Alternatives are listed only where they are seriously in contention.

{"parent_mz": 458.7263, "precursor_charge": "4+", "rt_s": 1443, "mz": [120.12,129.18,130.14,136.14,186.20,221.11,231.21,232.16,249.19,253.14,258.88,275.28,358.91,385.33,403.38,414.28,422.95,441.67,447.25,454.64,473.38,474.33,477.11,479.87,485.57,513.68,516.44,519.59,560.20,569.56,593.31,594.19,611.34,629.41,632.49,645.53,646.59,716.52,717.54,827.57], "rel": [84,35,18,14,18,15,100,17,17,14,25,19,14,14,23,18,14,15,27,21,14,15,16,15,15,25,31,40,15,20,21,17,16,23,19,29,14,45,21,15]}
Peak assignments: y2 +KK at 275.28, y3 +Q at 403.38, y4 +L at 516.44, y4^2 at 258.88, y5 +E at 645.53, y6 +A at 716.52, y7^2 +Q at 422.95, y8^2 +T at 473.38, y13^3 at 519.59, y1-H2O at 129.18, y3-H2O at 385.33, y7-NH3 at 827.57, a2 at 249.19, y6^2 or y9^3 at 358.91, parent-H2O^4 at 454.64, immonium F at 120.12, y5 iso1 at 646.59, y6 iso1 at 717.54
Top hit: EFTDHQETQAELQKK - confident, 99%
Molecular formula: C78H122N22O29; Precursor mass error: +0.7 ppm; Explained intensity: 50%; Backbone bonds with an ion: 8 of 14; Protein's organism: Homo sapiens; Measured neutral mass: 1830.876 Da

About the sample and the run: Proteolytic enzyme: trypsin. MS instrument: Orbitrap Fusion | fragmentation: HCD. Fragments were measured at unit resolution, so match them within 0.5 m/z.